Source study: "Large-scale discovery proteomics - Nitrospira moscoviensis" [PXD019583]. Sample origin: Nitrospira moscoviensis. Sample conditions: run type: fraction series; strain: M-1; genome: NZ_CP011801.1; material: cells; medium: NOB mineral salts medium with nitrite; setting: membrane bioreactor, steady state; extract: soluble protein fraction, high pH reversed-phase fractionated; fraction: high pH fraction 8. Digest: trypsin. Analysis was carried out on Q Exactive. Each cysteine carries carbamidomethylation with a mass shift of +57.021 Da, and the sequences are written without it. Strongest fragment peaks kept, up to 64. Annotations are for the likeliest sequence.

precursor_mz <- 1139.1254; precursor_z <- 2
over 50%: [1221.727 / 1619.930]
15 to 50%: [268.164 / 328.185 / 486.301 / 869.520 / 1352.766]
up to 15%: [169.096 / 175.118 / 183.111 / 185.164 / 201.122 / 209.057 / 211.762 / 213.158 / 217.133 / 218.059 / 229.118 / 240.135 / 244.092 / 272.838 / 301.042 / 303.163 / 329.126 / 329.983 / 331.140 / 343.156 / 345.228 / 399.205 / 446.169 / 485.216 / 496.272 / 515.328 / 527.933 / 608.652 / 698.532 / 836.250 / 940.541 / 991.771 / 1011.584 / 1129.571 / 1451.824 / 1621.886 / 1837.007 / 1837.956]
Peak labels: y1 +R = 175.12; y3 +GI = 345.23; y5 +GL = 515.33; y9 = 869.52; y10 +A = 940.54; y11 +A = 1011.58; y13 +PL = 1221.73; y14 +M = 1352.77; y15 +V = 1451.82; y17 +PA = 1619.93; y19 +GC = 1837.01; b2 +LV = 213.16; b3 +D = 328.19; a2 = 185.16; PA internal = 169.10; DI-CO internal = 201.12; GC internal = 218.06; DI internal = 229.12; AAP internal = 240.14; PAV internal = 268.16; CPA internal = 329.13; IGC internal = 331.14; PAVM internal = 399.21; DIGC internal = 446.17
Candidate sequences: {"LVDIGCPAVMPLAAPIGSGLGIR": 0.99}
Modifications: only the fixed ones
Elemental formula: C101H173N27O28S2
Precursor mass error: -1.0 ppm
Cleavages seen: 13 of 22
Protein match: Thiazole synthase (thiG, A0A0K2GH65)
Position in protein: 145-167
Species: Nitrospira moscoviensis
Observed mass: 2276.236 Da